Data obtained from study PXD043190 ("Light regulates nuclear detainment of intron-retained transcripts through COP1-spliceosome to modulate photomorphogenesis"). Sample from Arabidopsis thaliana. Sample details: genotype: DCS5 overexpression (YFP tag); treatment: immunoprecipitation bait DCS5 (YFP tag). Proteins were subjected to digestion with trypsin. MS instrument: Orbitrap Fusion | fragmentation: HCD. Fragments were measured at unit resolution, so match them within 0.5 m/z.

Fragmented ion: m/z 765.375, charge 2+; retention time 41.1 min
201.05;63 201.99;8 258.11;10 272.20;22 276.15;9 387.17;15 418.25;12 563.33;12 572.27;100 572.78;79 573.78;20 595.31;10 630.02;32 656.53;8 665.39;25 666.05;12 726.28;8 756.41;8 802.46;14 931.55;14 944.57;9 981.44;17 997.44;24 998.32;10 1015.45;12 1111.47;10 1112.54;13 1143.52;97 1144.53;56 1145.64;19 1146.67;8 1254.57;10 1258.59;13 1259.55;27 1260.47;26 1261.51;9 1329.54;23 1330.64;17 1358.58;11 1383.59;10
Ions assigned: 276.15 = y2; 418.25 = y4; 802.46 = y7; 931.55 = y8; 1143.52 = y10; 572.27 = y10++; 1258.59 = y11; 630.02 = y11++; 1329.54 = y12; 665.39 = y12++; 201.05 = b2; 272.20 = b3; 387.17 = b4; 997.44 = b9; 1112.54 = b10; 1254.57 = b12; 1383.59 = b13; 258.11 = y2-H2O; 563.33 = y10-H2O++; 656.53 = y12-H2O++; 756.41 = prec-H2O++; 998.32 = b9 isotope; 1144.53 = y10 isotope; 1330.64 = y12 isotope
Proposed sequence: SLADPDELRDAAEK - very high, 99%
Monoisotopic mass: 1528.7369 Da
Explained intensity: 68%
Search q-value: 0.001
Cleavage: one end was not made by the enzyme